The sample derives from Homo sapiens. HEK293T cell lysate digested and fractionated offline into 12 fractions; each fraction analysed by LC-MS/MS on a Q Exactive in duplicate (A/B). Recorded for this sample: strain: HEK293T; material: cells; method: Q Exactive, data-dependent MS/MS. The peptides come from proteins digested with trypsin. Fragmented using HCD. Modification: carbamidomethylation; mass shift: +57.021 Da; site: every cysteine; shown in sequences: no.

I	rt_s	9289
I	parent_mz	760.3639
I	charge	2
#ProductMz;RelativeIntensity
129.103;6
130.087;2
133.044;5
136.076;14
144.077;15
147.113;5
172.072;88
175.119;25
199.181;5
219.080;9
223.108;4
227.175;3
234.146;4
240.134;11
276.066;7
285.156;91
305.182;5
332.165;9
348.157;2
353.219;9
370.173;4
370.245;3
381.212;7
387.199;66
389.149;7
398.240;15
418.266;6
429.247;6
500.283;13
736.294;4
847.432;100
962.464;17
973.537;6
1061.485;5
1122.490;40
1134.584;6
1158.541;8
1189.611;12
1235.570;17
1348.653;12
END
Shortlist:
1. [Carbamyl]-QLICDPSYIPDR	99%
Elemental formula: C65H102N18O22S; Precursor mass error: -0.3 ppm; Backbone bonds with an ion: 8 of 11; Organism: Homo sapiens; Order not fixed by the main ion series: P6-Y8, P10-D11
Peak assignments: 175.119 -> y1 | 387.199 -> y3 | 500.283 -> y4 | 847.432 -> y7 | 962.464 -> y8 | 1122.490 -> y9 | 1235.570 -> y10 | 1348.653 -> y11 | 172.072 -> b1 | 285.156 -> b2 | 398.240 -> b3 | 370.173 -> y3-NH3 | 381.212 -> b3-NH3 | 144.077 -> a1 | 370.245 -> a3 | 199.181 -> internal LI-CO | 227.175 -> internal LI | 276.066 -> internal CD | 348.157 -> internal PSY | 389.149 -> internal ICD | 133.044 -> immonium C(cam) | 136.076 -> immonium Y